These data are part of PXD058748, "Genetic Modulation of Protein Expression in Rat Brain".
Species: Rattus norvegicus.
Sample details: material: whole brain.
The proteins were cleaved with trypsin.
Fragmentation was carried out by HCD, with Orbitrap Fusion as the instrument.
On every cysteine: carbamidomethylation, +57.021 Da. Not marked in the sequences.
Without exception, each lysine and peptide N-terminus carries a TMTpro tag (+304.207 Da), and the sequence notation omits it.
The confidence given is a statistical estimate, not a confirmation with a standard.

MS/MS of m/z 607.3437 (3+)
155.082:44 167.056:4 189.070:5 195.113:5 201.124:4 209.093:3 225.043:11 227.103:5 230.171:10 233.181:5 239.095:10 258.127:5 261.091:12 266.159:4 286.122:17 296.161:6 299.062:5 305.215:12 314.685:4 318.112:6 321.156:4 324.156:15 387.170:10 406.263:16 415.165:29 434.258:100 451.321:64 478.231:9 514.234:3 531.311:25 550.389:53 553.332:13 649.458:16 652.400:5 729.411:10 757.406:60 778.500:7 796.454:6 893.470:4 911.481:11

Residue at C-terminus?
It is lysine (K).

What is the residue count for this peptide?
It has 11 residues.

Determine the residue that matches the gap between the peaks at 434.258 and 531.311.
The match is proline (P): gap 97.053, residue mass 97.053.

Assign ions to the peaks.
451.321 (y1), 550.389 (y2), 649.458 (y3), 778.500 (y4), 434.258 (b1), 531.311 (b2), 757.406 (b4), 911.481 (b6), 893.470 (b6-H2O), 406.263 (a1), 729.411 (a4), 155.082 (int(PG)), 189.070 (int(GM)), 195.113 (int(PP)), 209.093 (int(PE-H2O)), 227.103 (int(PE)), 261.091 (int(ME)), 286.122 (int(PGM)), 318.112 (int(GME)), 324.156 (int(PPE)), 415.165 (int(EPGM)), 478.231 (int(PPEPG)), 514.234 (int(PGMEV)), 305.215 (whole tag)

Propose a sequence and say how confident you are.
EPPEPGMEVVK, 99%

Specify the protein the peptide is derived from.
Phosphoribosylformylglycinamidine synthase (Pfas, D4AB17), residues 441 to 451.

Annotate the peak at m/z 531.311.
mz=531.311; ion=b2; description=the first 2 residues (EP), charge 1+

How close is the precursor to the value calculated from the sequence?
Taking 607.3422 as the calculated m/z, the error equals +2.5 ppm.